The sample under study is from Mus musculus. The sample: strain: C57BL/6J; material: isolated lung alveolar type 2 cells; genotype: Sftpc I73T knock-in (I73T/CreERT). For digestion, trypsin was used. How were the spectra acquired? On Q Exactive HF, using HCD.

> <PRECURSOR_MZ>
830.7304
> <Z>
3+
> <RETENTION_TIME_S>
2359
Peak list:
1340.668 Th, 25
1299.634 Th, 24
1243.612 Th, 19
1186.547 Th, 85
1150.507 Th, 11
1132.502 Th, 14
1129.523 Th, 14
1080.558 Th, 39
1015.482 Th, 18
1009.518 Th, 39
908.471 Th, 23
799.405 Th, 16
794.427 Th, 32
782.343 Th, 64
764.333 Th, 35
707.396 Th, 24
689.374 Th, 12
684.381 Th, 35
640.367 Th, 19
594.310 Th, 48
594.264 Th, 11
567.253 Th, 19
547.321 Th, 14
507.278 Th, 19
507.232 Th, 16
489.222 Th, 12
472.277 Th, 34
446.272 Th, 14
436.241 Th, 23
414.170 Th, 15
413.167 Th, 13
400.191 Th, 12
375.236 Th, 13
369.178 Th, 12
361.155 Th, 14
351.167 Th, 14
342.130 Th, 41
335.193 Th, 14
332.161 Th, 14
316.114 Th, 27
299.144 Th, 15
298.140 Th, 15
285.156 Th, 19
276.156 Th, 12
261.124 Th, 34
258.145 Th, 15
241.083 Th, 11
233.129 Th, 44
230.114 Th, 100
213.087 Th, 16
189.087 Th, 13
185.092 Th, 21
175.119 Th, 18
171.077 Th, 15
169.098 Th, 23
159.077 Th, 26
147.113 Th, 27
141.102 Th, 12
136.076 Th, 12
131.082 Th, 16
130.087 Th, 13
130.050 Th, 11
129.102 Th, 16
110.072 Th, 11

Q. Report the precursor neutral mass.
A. The m/z less the proton mass (1.00728), all multiplied by 3, is 2489.169 Da.

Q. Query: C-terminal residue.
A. Residue: lysine (K).

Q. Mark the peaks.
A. {"y1 +K": 147.113, "y3 +TS": 335.193, "y4 +T": 436.241, "y5 +A": 507.278, "y6 +S": 594.310, "y7 +L": 707.396, "y8 +S": 794.427, "y9 +N": 908.471, "y10 +T": 1009.518, "y11 +A": 1080.558, "y12 +Y": 1243.612, "y13 +P": 1340.668, "b2 +ST": 189.087, "b6": 567.253, "b8 +SQ": 782.343, "b12": 1150.507, "y1-H2O": 129.102, "y1-NH3": 130.087, "b2-H2O": 171.077, "b8-H2O": 764.333, "b12-H2O": 1132.502, "internal-PYA": 332.161, "internal-PPSS": 369.178, "internal-PGHSQ": 507.232, "immonium H": 110.072, "immonium Y": 136.076}

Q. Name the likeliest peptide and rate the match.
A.
- STSPGHSQPPSSPYATNSLSATTSK	firm
Apparently also in the isolation window: SAAMLGNSEDHTALSR, charge 2, m/z 830.39; its peaks: b2 159.077, y1 175.119, b3 230.114, b4 361.155, y3 375.236, y4 446.272, y5 547.321, y6 684.381, y7 799.405, y9 1015.482, y10 1129.523, y11 1186.547, y12 1299.634